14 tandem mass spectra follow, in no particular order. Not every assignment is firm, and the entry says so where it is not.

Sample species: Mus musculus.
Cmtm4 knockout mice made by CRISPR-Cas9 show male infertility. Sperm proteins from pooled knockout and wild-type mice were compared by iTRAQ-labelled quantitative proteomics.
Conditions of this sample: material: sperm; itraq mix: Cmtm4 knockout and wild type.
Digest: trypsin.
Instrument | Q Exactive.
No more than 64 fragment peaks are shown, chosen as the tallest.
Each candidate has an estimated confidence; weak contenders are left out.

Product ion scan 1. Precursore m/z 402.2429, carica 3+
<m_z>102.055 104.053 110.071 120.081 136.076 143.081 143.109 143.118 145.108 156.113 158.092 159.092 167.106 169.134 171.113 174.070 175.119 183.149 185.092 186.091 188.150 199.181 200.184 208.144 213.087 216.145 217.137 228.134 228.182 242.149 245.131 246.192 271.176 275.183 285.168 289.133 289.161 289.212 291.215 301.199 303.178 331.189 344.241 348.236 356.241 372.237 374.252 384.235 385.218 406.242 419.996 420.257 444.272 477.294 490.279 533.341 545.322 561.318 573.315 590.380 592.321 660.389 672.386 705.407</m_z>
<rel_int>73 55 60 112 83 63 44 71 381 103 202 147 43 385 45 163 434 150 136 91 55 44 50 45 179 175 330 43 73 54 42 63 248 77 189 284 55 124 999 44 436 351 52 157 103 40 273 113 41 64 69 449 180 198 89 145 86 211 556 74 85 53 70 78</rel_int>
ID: [+144.1021]-WLEVLEK[+144.1021]
How sure: fairly high, 90%
Modified residues: an iTRAQ 4-plex tag on the N-terminus and an iTRAQ 4-plex tag on K7
Error: -3.2 ppm
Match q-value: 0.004
Species: Mus musculus
Ion assignments:
ion	m/z
y1+	291.215
y2+	420.257
y3+	533.341
b1+	331.189
b2+	444.272
b3+	573.315
b4+	672.386
a3+	545.322
imm E	102.055
imm W	159.092
cleaved tag	145.108

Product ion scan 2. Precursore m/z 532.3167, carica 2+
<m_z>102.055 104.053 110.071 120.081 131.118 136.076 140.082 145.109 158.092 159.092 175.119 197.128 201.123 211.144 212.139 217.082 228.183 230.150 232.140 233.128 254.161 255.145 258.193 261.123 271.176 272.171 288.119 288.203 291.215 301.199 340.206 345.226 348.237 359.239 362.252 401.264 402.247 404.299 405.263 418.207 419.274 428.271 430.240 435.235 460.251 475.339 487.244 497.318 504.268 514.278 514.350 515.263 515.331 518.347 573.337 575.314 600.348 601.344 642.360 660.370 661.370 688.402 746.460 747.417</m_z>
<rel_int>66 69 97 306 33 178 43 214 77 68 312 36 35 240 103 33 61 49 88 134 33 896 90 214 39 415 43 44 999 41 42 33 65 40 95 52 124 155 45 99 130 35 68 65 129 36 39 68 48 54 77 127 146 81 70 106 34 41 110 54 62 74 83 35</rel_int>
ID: [+144.1021]-SLDEAIK[+144.1021]
How sure: medium, 70%
Competing matches: none of these [very low, 30%]
Ion assignments:
ion	m/z
y1+	291.215
y2+	404.299
y3+	475.339
b1+	232.140
b2+	345.226
b3+	460.251
imm E	102.055
cleaved tag	145.109

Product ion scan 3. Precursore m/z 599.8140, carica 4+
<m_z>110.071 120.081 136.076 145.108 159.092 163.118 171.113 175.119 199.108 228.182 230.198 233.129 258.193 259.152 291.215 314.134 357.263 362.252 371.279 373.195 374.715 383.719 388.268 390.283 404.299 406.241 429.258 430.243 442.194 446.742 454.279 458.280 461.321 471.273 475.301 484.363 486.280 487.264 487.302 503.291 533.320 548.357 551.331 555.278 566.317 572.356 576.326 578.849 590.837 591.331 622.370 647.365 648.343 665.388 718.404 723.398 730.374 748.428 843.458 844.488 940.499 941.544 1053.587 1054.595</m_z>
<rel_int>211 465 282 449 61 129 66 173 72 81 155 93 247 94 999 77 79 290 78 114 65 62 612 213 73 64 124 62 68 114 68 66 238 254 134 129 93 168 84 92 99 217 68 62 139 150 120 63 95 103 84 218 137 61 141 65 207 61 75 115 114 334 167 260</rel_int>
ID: [+144.1021]-NLHGVTGSLM[+15.9949]TDTDFVSAVK[+144.1021]
How sure: fairly high, 90%
Modified residues: an iTRAQ 4-plex tag on the N-terminus, oxidation on M10 and an iTRAQ 4-plex tag on K20
Error: -1.2 ppm
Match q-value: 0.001
Species: Mus musculus
Ion assignments:
ion	m/z
y1+	291.215
y2+	390.283
y3+	461.321
y4+	548.357
b1+	259.152
b4+	566.317
b5+	665.388
b6++	383.719
b6-H2O+	748.428
b6-H2O++	374.715
b8-H2O++	446.742
imm H	110.071
imm F	120.081
cleaved tag	145.108

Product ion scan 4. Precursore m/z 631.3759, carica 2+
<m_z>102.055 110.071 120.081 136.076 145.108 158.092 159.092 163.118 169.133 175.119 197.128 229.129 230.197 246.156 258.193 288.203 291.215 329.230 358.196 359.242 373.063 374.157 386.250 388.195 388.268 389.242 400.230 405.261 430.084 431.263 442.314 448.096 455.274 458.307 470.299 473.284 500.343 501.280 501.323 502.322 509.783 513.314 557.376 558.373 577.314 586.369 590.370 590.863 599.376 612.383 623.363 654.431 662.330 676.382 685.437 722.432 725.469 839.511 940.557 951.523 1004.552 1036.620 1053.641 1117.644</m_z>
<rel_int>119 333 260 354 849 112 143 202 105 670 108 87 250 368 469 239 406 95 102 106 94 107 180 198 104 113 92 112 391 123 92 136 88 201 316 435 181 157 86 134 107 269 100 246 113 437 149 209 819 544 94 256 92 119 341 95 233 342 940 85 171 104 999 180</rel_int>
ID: [+144.1021]-LTNLVIAM[+15.9949]AR
How sure: high, 99%
Modified residues: an iTRAQ 4-plex tag on the N-terminus and oxidation on M8
Error: +2.1 ppm
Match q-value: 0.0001
Species: Mus musculus
Ion assignments:
ion	m/z
y1+	175.119
y2+	246.156
y5+	577.314
y6+	676.382
y9+	1004.552
b1+	258.193
b2+	359.242
b3+	473.284
b4+	586.369
b5+	685.437
y1-NH3+	158.092
y2-NH3+	229.129
y4-CH4SO+	400.230
y5-CH4SO+	513.314
y6-CH4SO+	612.383
y7-CH4SO+	725.469
y8-CH4SO+	839.511
y9-CH4SO+	940.557
b3-H2O+	455.274
a1+	230.197
a4+	558.373
precursor-CH4SO++	599.376
cleaved tag	145.108

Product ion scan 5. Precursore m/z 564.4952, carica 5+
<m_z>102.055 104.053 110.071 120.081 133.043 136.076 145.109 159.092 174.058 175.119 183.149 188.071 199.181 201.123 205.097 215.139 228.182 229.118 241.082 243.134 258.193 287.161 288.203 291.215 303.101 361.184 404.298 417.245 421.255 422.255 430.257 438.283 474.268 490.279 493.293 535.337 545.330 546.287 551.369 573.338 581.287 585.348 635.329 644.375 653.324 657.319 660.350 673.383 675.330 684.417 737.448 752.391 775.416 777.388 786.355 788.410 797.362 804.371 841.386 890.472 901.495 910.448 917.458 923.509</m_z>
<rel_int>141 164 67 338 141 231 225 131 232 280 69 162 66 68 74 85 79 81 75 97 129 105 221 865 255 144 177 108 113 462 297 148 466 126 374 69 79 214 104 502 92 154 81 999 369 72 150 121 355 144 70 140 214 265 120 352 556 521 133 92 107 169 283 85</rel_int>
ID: [+144.1021]-IYC[+57.0215]TDLLNNDLK[+144.1021]DSIVC[+57.0215]AMK[+144.1021]
How sure: high, 99%
Modified residues: an iTRAQ 4-plex tag on the N-terminus, carbamidomethylation on C3, an iTRAQ 4-plex tag on K12, carbamidomethylation on C17 and an iTRAQ 4-plex tag on K20
Error: -1.6 ppm
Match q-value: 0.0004
Species: Mus musculus
Ion assignments:
ion	m/z
y1+	291.215
y2+	422.255
y3+	493.293
y4+	653.324
y5+	752.391
b1+	258.193
b2+	421.255
b3+	581.287
b5+	797.362
b6+	910.448
y11-H2O++	775.416
imm M	104.053
imm C(cam)	133.043
imm Y	136.076
cleaved tag	145.109

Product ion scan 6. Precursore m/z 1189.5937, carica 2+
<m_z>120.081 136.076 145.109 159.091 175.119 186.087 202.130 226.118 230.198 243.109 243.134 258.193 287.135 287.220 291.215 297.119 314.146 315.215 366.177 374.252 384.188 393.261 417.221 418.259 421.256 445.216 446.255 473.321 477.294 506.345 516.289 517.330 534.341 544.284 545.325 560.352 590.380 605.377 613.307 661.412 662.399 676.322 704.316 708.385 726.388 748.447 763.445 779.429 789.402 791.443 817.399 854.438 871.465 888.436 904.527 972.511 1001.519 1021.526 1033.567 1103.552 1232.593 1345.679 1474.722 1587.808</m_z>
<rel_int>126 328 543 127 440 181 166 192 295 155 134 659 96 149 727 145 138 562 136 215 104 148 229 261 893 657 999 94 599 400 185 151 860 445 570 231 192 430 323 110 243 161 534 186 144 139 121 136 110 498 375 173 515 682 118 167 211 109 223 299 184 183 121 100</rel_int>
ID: [+144.1021]-GLMVYANQVASDM[+15.9949]MVSVMK[+144.1021]
How sure: very low, 35%
Competing matches: [+144.1021]-GLMVYANQVASDMM[+15.9949]VSVMK[+144.1021] [very low, 30%]; [+144.1021]-GLMVYANQVASDMMVSVM[+15.9949]K[+144.1021] [very low, 25%]
Ion assignments (best match):
ion	m/z
y1+	291.215
b1+	202.130
b2+	315.215
b3+	446.255
b4+	545.325
b5+	708.385
b6+	779.429
b8+	1021.526
a2+	287.220
a3+	418.259
a4+	517.330
internal-ANQ	314.146
imm Y	136.076
cleaved tag	145.109

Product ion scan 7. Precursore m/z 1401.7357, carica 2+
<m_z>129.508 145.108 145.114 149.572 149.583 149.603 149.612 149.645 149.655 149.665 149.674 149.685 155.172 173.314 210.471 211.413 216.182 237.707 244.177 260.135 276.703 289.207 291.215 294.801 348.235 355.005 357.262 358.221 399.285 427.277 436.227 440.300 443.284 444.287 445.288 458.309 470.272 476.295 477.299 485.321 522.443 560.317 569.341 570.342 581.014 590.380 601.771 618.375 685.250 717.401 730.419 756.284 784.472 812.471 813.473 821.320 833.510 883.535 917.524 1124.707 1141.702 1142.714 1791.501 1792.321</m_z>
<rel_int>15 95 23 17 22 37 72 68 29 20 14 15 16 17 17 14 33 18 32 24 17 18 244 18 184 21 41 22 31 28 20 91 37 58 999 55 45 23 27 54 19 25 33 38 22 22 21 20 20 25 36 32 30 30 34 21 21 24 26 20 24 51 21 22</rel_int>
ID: [+144.1021]-VLTPTQVM[+15.9949]NRPSSISWDGLDPGK[+144.1021]
How sure: fairly high, 90%
Modified residues: an iTRAQ 4-plex tag on the N-terminus, oxidation on M8 and an iTRAQ 4-plex tag on K23
Error: -2.0 ppm
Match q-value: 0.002
Species: Mus musculus
Ion assignments:
ion	m/z
y1+	291.215
y2+	348.235
y3+	445.288
y4+	560.317
y6+	730.419
b1+	244.177
b2+	357.262
b3+	458.309
b6+	784.472
b7+	883.535
y3-H2O+	427.277
b3-H2O+	440.300
a1+	216.182
cleaved tag	145.108

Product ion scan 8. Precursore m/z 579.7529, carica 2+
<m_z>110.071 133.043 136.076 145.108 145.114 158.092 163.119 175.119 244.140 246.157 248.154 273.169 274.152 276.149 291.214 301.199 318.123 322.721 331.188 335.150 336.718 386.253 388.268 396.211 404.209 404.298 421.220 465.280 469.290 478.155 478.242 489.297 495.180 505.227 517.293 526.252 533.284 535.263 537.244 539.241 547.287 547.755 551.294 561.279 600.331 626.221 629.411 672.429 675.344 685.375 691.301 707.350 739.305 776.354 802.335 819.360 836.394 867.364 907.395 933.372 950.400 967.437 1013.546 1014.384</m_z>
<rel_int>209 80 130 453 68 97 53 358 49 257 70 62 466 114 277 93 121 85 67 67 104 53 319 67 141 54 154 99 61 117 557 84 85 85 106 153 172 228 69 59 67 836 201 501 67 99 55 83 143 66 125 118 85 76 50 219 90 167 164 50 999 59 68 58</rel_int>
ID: [+144.1021]-M[+15.9949]QIMC[+57.0215]C[+57.0215]R
How sure: fairly high, 85%
Competing matches: none of these [very low, 15%]
Modified residues: an iTRAQ 4-plex tag on the N-terminus, oxidation on M1, carbamidomethylation on C5 and carbamidomethylation on C6
Error: -2.0 ppm
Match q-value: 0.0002
Species: Mus musculus
Ion assignments:
ion	m/z
y1+	175.119
y2+	335.150
y3+	495.180
y4+	626.221
y5+	739.305
y6+	867.364
b3+	533.284
y1-NH3+	158.092
y2-NH3+	318.123
y3-NH3+	478.155
b3-CH4SO+	469.290
b4-CH4SO+	600.331
precursor-CH4SO++	547.755
imm C(cam)	133.043
cleaved tag	145.108

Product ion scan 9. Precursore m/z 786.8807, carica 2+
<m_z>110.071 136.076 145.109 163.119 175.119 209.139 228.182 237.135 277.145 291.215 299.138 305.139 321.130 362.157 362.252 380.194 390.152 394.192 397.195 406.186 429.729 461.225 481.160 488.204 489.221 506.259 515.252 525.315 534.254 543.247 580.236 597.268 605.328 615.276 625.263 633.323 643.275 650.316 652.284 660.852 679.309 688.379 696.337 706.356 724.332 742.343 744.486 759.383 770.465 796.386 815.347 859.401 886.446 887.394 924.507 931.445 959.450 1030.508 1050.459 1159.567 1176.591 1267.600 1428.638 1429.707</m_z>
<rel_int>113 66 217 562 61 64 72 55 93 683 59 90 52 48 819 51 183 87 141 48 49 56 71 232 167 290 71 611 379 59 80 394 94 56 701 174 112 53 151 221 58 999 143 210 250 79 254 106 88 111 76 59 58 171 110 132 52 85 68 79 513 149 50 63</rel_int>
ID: [+144.1021]-TC[+57.0215]HVC[+57.0215]GHTLSTR
How sure: fairly high, 90%
Modified residues: an iTRAQ 4-plex tag on the N-terminus, carbamidomethylation on C2 and carbamidomethylation on C5
Error: +3.2 ppm
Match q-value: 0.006
Species: Mus musculus
Ion assignments:
ion	m/z
y1+	175.119
y8+	931.445
y9+	1030.508
b2+	406.186
b3+	543.247
a3+	515.252
imm H	110.071
cleaved tag	145.109

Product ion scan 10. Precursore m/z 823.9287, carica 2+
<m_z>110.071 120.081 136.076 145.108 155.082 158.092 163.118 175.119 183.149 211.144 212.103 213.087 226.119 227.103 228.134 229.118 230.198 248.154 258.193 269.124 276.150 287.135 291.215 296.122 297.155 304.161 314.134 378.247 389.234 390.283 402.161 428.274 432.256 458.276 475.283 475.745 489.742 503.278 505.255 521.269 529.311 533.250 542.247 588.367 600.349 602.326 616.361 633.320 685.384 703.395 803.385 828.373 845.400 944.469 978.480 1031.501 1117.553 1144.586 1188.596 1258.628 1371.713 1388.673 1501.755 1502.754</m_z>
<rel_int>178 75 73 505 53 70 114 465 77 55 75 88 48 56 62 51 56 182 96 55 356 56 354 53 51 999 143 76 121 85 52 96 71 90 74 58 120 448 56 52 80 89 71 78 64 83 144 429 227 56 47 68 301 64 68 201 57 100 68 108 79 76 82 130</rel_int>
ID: [+144.1021]-MINLSVPDTIDER
How sure: high, 99%
Modified residues: an iTRAQ 4-plex tag on the N-terminus
Error: -2.3 ppm
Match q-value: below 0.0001
Ion assignments:
ion	m/z
y1+	175.119
y2+	304.161
y5+	633.320
y7+	845.400
y8+	944.469
y9+	1031.501
y10+	1144.586
y11+	1258.628
y12+	1371.713
b1+	276.150
b2+	389.234
b3+	503.278
b4+	616.361
b5+	703.395
y1-NH3+	158.092
y2-NH3+	287.135
y3-NH3+	402.161
y7-NH3+	828.373
b5-H2O+	685.384
a1+	248.154
a3+	475.283
a4+	588.367
internal-PD	213.087
internal-IN	228.134
internal-ID	229.118
internal-PDT-H2O	296.122
internal-PDT	314.134
internal-PDTID	542.247
cleaved tag	145.108

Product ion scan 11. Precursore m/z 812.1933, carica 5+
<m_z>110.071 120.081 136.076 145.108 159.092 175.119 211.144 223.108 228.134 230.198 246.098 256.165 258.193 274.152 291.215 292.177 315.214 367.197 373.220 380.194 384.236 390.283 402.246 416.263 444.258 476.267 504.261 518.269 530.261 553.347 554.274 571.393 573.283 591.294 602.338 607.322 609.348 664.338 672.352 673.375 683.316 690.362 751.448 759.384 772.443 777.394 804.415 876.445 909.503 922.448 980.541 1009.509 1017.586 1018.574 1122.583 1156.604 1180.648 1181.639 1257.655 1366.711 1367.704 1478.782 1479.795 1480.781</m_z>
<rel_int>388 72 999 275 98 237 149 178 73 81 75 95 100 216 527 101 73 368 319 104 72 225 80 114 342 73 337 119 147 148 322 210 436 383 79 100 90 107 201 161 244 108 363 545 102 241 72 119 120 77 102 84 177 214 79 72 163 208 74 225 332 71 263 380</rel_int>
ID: [+144.1021]-EVMSVSYASTNLEWLHGC[+57.0215]PPPYHTFEEPTYVK[+144.1021]
How sure: fairly high, 90%
Modified residues: an iTRAQ 4-plex tag on the N-terminus, carbamidomethylation on C18 and an iTRAQ 4-plex tag on K32
Error: -0.4 ppm
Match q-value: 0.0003
Ion assignments:
ion	m/z
y1+	291.215
y2+	390.283
y3+	553.347
y5+	751.448
y8+	1156.604
y9+	1257.655
y13++	876.445
b1+	274.152
b2+	373.220
b3+	504.261
b4+	591.294
b5+	690.362
b6+	777.394
b4-H2O+	573.283
b5-H2O+	672.352
b6-H2O+	759.384
b7-H2O+	922.448
a3+	476.267
internal-NL	228.134
imm H	110.071
imm F	120.081
imm Y	136.076
imm W	159.092
cleaved tag	145.108

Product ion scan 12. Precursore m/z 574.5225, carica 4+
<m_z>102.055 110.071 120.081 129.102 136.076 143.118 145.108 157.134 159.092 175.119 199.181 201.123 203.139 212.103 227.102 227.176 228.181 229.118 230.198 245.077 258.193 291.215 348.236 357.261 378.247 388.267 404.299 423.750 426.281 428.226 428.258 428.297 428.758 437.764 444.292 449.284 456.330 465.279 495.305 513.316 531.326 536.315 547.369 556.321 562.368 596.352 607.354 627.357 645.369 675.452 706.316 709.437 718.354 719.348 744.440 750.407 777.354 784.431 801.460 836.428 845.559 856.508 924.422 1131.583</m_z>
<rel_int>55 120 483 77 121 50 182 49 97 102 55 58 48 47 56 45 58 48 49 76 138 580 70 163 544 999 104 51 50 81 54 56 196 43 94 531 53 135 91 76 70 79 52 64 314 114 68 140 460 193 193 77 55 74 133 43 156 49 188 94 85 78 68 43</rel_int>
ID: [+144.1021]-GPEYDAFLDEFMEAASSK[+144.1021]
How sure: high, 99%
Modified residues: an iTRAQ 4-plex tag on the N-terminus and an iTRAQ 4-plex tag on K18
Error: -2.1 ppm
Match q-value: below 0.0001
Species: Mus musculus
Ion assignments:
ion	m/z
y1+	291.215
y2+	378.247
y3+	465.279
y4+	536.315
y5+	607.354
b3+	428.226
b5+	706.316
b6+	777.354
b7+	924.422
imm E	102.055
imm F	120.081
imm Y	136.076
cleaved tag	145.108

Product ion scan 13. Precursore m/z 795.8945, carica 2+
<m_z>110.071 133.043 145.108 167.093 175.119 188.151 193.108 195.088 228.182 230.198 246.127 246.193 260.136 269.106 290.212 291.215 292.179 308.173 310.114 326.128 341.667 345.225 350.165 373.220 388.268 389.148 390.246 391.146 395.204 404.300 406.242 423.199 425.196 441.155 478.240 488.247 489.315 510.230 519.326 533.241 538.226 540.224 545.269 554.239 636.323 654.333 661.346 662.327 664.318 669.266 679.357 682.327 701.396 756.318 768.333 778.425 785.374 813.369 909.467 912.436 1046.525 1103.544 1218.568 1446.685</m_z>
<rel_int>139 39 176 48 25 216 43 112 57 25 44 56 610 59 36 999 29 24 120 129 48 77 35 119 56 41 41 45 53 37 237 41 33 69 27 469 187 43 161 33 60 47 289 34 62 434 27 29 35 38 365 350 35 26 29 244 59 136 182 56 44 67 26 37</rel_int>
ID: [+144.1021]-DIDGHMVC[+57.0215]LDK[+144.1021]
How sure: high, 99%
Modified residues: an iTRAQ 4-plex tag on the N-terminus, carbamidomethylation on C8 and an iTRAQ 4-plex tag on K11
Error: -2.6 ppm
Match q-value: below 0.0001
Species: Mus musculus
Ion assignments:
ion	m/z
y1+	291.215
y2+	406.242
y3+	519.326
y4+	679.357
y5+	778.425
y6+	909.467
y7+	1046.525
y8+	1103.544
y9+	1218.568
b1+	260.136
b2+	373.220
b3+	488.247
b4+	545.269
b5+	682.327
b5++	341.667
b6+	813.369
b7+	912.436
y4-H2O+	661.346
y4-NH3+	662.327
b5-H2O+	664.318
a2+	345.225
a5+	654.333
a6+	785.374
internal-GH-CO	167.093
internal-GH	195.088
internal-HM	269.106
internal-DGH	310.114
internal-GHM	326.128
internal-C[+57.0215]LD	389.148
internal-MVC[+57.0215]	391.146
internal-IDGH	423.199
internal-GHMV	425.196
internal-DGHM	441.155
imm H	110.071
imm C(cam)	133.043
cleaved tag	145.108

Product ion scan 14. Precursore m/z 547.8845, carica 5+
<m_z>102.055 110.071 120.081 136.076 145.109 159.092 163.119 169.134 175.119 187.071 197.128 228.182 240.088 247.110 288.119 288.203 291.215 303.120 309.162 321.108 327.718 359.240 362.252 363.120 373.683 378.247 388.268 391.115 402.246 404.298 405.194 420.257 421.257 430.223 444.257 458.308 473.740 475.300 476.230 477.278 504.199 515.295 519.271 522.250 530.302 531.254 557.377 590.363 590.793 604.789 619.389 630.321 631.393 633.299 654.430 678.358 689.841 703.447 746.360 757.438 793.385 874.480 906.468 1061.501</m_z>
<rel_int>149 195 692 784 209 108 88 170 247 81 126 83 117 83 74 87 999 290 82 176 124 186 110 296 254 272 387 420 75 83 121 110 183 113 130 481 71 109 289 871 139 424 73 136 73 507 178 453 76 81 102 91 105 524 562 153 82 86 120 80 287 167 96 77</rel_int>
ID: [+144.1021]-TFSHELSDFGLESTTGEVPVVAIR
How sure: high, 99%
Modified residues: an iTRAQ 4-plex tag on the N-terminus
Error: -2.7 ppm
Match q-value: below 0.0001
Species: Mus musculus
Ion assignments:
ion	m/z
y1+	175.119
y2+	288.203
y3+	359.240
y4+	458.308
y5+	557.377
y6+	654.430
y6++	327.718
b4++	309.162
b5+	746.360
b5++	373.683
b6++	430.223
b7++	473.740
b8+	1061.501
b8++	531.254
b9++	604.789
b10++	633.299
b11++	689.841
b8-H2O++	522.250
internal-TGE	288.119
imm E	102.055
imm H	110.071
imm F	120.081
cleaved tag	145.109